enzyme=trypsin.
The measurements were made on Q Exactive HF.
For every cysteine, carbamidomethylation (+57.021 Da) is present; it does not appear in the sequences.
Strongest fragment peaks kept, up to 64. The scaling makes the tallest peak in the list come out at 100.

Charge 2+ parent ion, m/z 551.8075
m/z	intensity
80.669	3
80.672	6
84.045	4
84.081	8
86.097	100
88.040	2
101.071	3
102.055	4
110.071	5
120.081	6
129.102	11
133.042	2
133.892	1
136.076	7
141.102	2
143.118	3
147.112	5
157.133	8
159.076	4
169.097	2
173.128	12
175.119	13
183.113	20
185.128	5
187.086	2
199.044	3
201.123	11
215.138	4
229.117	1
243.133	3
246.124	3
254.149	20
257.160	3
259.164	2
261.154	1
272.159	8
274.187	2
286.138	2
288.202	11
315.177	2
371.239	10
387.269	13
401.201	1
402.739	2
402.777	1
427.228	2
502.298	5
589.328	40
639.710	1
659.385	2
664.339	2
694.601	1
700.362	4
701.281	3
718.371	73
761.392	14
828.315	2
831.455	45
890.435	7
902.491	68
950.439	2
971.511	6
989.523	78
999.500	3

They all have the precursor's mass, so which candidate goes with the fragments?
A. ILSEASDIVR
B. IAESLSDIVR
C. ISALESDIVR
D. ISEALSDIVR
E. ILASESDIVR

It's C: ISALESDIVR. Ion matches (b and y): 6 for A, 8 for B, 11 for C, 9 for D and 7 for E.

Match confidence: very high
Fragment assignments:
E-18 immonium 84.045
L/I immonium 86.097
D immonium 88.040
E immonium 102.055
AL-28 internal 157.133
SA internal 159.076
a2 173.128
y1 175.119
b2-18 183.113
AL internal 185.128
b2 201.123
LE-28 internal 215.138
DI internal 229.117
LE internal 243.133
b3-18 254.149
y2-17 257.160
b3 272.159
y2 274.187
y3 387.269
SALE internal 401.201
y4 502.298
y5 589.328
y6-18 700.362
y6 718.371
y7 831.455
y8 902.491
y9-18 971.511
y9 989.523